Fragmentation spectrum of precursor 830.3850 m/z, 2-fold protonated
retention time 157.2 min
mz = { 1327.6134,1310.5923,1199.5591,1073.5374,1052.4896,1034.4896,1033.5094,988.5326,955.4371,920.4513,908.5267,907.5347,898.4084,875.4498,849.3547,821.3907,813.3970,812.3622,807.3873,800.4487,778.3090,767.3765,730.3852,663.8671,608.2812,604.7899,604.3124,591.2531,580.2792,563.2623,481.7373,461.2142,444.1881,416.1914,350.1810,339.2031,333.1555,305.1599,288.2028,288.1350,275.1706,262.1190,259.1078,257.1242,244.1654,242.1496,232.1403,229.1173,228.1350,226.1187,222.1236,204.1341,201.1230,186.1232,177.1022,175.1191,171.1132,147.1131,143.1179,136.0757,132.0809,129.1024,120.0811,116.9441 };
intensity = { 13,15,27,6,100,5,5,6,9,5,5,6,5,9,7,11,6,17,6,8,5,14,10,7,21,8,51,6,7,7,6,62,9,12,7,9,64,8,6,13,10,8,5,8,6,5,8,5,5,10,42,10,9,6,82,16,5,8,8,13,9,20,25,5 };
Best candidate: [Carbamidomethyl]-FQQFPGMYPTMAGK
ID confidence: likely, 65%
Lower-ranked matches: none found
Marked peaks: [(147.1131, "y1"), (204.1341, "y2"), (275.1706, "y3"), (604.3124, "y6"), (767.3765, "y7"), (898.4084, "y8"), (955.4371, "y9"), (1052.4896, "y10"), (1199.5591, "y11"), (1327.6134, "y12"), (333.1555, "b2"), (461.2142, "b3"), (608.2812, "b4"), (129.1024, "y1-H2O"), (186.1232, "y2-H2O"), (1310.5923, "y12-NH3"), (444.1881, "b3-NH3"), (591.2531, "b4-NH3"), (177.1022, "a1"), (305.1599, "a2"), (257.1242, "int(QQ)"), (120.0811, "immonium F"), (136.0757, "immonium Y")]

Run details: Recorded for this sample: organism: Synechococcus; treatment: cyanophage infection. Cleavage enzyme: trypsin. Instrument used: Q Exactive. Fragmentation used: HCD.